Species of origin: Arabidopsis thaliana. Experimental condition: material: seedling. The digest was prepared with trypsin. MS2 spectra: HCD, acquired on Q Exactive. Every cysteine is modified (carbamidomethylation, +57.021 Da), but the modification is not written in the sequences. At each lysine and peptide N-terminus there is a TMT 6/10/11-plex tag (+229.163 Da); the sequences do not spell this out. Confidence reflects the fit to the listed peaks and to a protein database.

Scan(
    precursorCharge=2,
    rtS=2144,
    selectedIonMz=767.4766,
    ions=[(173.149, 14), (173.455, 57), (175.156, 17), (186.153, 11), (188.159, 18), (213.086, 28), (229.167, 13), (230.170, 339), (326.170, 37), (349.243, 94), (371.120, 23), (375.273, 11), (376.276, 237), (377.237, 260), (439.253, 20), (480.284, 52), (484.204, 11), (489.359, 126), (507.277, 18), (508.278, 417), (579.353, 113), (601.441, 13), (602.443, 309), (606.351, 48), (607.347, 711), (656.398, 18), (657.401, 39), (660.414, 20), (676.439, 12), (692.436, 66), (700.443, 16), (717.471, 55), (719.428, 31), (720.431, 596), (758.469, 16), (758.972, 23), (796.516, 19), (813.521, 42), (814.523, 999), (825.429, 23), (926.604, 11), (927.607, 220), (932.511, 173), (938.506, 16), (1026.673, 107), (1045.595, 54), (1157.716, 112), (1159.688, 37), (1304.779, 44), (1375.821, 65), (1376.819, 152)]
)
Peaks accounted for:
- y5, 814.523
- b3, 607.347
- b4, 720.431
- b2, 508.278
- tag ion, 230.170
- y3, 602.443
- b1, 377.237
- y1, 376.276
- y6, 927.607
- b6, 932.511
- y2, 489.359
- y8, 1157.716
- y7, 1026.673
- a1, 349.243
- a4, 692.436
- y4, 717.471
- b7, 1045.595
- a2, 480.284
- internal IPD, 326.170
- internal PD, 213.086
- p-18^2 13C, 758.972
- internal IPDI, 439.253
- y5-18, 796.516
- y4-17, 700.443
- p-18^2, 758.469
Likeliest peptide: FMVIPDILK, probability 99%
Mods: only the fixed ones
Formula: C68[13C]8H126N12[15N]2O16S
Monoisotopic mass: 1532.9406 Da
Share of listed intensity explained: 85%
Order not fixed by the main ion series: none